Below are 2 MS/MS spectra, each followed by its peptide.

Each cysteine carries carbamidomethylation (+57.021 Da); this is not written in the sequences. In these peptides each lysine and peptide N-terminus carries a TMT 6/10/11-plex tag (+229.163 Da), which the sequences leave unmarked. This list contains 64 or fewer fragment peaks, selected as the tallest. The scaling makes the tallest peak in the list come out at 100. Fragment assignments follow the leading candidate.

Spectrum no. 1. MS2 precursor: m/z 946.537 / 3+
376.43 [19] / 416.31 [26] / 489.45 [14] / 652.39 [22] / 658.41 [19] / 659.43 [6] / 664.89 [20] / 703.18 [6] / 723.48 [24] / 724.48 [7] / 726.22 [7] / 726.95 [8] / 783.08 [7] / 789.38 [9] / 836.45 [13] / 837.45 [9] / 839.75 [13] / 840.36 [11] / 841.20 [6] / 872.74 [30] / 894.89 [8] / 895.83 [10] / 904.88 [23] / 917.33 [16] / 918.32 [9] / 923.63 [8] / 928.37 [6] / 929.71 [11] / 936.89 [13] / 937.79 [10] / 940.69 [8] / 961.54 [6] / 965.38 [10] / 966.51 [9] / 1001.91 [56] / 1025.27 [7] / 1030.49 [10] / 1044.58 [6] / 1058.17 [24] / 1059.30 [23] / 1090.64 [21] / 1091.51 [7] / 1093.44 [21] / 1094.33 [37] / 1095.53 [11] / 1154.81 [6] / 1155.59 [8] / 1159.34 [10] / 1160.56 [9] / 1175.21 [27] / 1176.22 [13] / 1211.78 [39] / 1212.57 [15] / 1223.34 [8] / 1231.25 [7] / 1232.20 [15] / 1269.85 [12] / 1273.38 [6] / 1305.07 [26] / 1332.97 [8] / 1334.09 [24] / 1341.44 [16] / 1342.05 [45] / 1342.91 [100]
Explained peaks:
mz,ion
376.43,y_1
489.45,y_2
652.39,y_3
723.48,y_4
836.45,y_5
965.38,y_6
783.08,y_9(2+)
840.36,y_10(2+)
904.88,y_11(2+)
961.54,y_12(2+)
1025.27,y_13(2+)
1090.64,y_14(2+)
1155.59,y_15(2+)
1211.78,y_16(2+)
416.31,b_2
658.41,b_4
789.38,b_5
917.33,b_6
1030.49,b_7
872.74,b_11(2+)
936.89,b_12(2+)
1001.91,b_13(2+)
1058.17,b_14(2+)
1175.21,b_16(2+)
940.69,precursor-18(3+)
659.43,b_4 13C
724.48,y_4 13C
837.45,y_5 13C
918.32,b_6 13C
Sequences that fit:
1) ADLEMQIENLKEELAYLK (prob. 99%)

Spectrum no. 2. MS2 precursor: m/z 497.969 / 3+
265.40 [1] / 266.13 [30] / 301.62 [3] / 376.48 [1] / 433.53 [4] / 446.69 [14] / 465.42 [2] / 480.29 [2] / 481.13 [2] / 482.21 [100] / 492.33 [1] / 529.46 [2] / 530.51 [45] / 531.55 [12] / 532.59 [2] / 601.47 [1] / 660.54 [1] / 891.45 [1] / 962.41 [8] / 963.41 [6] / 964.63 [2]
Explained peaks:
mz,ion
433.53,y_2
266.13,y_3(2+)
301.62,y_4(2+)
446.69,b_7(2+)
962.41,b_8
482.21,b_8(2+)
530.51,y_3 or b_9(2+)
Sequences that fit:
1) GSSIFGLAPGK (prob. 90%)

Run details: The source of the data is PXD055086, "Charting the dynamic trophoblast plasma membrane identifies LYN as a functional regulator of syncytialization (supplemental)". The sample under study is from Homo sapiens. Recorded for this sample: extract: streptavidin enrichment of proximity-biotinylated plasma membrane proteins. Protease: trypsin. MS/MS on Orbitrap Fusion Lumos, fragmentation by CID. Fragment tolerance: 0.5 m/z.